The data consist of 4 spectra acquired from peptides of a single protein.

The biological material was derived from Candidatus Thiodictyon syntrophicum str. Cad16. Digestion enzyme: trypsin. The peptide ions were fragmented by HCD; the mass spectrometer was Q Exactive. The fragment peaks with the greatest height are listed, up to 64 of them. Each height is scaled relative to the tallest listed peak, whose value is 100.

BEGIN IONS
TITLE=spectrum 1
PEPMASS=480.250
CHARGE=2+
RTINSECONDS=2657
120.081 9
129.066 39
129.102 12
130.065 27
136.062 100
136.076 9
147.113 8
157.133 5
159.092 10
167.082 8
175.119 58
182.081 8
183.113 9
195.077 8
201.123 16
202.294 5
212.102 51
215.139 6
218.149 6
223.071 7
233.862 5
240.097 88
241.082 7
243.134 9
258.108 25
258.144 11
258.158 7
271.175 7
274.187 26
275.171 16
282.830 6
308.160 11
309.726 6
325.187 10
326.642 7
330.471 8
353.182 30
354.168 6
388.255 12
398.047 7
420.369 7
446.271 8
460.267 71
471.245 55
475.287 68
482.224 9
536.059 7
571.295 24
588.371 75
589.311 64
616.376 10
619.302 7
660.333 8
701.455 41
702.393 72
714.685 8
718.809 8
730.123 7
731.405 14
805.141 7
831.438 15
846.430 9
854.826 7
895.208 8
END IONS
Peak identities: 175.12 -> y1, 274.19 -> y2, 460.27 -> y3, 589.31 -> y4, 702.39 -> y5, 831.44 -> y6, 258.11 -> b2, 571.30 -> y4-H2O, 240.10 -> b2-H2O, 241.08 -> b2-NH3, 353.18 -> b3-H2O, 354.17 -> b3-NH3, 482.22 -> b4-H2O, 471.25 -> p-H2O²⁺, 215.14 -> internal EL-CO, 243.13 -> internal EL, 159.09 -> imm W
First choice: QELEWVR - 99%

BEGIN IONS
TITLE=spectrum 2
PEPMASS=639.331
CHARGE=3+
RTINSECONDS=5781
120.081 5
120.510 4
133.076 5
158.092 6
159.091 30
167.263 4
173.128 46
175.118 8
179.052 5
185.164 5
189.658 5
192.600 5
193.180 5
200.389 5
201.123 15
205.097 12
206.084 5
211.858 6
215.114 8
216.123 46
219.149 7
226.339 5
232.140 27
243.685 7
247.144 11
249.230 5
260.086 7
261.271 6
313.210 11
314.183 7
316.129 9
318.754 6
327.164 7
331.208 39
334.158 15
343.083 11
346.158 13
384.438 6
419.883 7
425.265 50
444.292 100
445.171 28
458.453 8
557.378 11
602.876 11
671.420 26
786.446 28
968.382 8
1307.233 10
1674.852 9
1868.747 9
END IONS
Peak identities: 175.12 -> y1, 232.14 -> y2, 331.21 -> y3, 444.29 -> y4, 557.38 -> y5, 671.42 -> y6, 786.45 -> y7, 201.12 -> b2, 158.09 -> y1-NH3, 215.11 -> y2-NH3, 314.18 -> y3-NH3, 173.13 -> a2, 260.09 -> internal SDG, 316.13 -> internal WE, 445.17 -> internal WEE, 159.09 -> imm W
First choice: TVWEEISDGLDNIIVGR - 99%

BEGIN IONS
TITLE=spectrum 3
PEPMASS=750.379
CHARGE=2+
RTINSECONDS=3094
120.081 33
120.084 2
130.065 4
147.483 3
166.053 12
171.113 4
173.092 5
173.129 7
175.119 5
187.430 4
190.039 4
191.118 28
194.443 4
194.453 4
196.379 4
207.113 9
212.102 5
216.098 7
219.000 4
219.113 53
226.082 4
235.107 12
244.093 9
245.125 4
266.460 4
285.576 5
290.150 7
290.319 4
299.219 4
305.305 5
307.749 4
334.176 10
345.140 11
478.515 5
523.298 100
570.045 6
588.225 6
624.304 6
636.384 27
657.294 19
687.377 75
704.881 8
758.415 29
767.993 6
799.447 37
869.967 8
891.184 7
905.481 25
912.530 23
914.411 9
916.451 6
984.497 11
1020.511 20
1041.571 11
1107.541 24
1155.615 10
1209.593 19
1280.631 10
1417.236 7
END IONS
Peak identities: 175.12 -> y1, 523.30 -> y5, 636.38 -> y6, 799.45 -> y7, 912.53 -> y8, 1041.57 -> y9, 1155.62 -> y10, 244.09 -> b2, 345.14 -> b3, 588.23 -> b5, 226.08 -> b2-H2O, 216.10 -> a2
First choice: NETNEIYIPPGPR - 99%

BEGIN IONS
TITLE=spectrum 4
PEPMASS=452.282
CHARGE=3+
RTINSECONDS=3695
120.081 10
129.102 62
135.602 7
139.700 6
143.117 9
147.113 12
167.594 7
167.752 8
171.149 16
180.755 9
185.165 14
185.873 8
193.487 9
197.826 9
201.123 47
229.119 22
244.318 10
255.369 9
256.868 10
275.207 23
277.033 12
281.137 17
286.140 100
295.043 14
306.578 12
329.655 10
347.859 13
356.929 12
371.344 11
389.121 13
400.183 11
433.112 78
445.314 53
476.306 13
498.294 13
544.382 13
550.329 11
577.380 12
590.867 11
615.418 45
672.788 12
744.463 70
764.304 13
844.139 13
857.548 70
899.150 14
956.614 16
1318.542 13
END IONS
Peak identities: 147.11 -> y1, 275.21 -> y2, 445.31 -> y4, 544.38 -> y5, 615.42 -> y6, 744.46 -> y7, 857.55 -> y8, 956.61 -> y9, 286.14 -> b3, 498.29 -> b5, 129.10 -> y1-H2O, 143.12 -> a2, 201.12 -> internal DL-CO, 229.12 -> internal DL
First choice: LGDLVIEAVGIKK - 99%

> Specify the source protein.
Energy-dependent translational throttle protein EttA (ettA, A0A2K8UCA1).

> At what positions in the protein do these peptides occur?
QELEWVR (271-277), NETNEIYIPPGPR (306-318), LGDLVIEAVGIKK (319-331), TVWEEISDGLDNIIVGR (403-419).

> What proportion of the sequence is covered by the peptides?
Coverage 9% (50/555 residues).